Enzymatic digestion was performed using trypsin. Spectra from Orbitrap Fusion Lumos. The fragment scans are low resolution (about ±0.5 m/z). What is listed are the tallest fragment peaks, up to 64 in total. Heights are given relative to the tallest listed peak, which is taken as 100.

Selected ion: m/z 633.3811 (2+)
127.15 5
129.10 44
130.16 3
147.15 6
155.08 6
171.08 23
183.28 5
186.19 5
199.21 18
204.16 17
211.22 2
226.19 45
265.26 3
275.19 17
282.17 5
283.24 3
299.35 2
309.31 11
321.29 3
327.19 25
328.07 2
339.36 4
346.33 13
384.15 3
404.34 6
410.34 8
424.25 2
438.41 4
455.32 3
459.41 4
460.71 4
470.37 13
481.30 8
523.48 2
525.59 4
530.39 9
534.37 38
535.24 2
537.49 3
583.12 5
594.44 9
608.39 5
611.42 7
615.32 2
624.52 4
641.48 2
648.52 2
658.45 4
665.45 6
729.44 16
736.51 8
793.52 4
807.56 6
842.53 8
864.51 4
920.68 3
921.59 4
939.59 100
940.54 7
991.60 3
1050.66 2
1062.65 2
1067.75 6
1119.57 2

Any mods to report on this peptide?
Nope.

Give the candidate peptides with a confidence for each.
1. TPKPIAQALAAGK, 0.99

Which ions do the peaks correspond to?
147.15: y1
204.16: y2
275.19: y3
346.33: y4
459.41: y5
530.39: y6
658.45: y7
729.44: y8
842.53: y9
939.59: y10
470.37: y10 2+
1067.75: y11
534.37: y11 2+
199.21: b2
327.19: b3
424.25: b4
537.49: b5
608.39: b6
736.51: b7
807.56: b8
920.68: b9
991.60: b10
1062.65: b11
1119.57: b12
129.10: y1-H2O
186.19: y2-H2O
641.48: y7-NH3
921.59: y10-H2O
1050.66: y11-NH3
309.31: b3-H2O
171.08: a2
624.52: p-H2O 2+
940.54: y10 isotope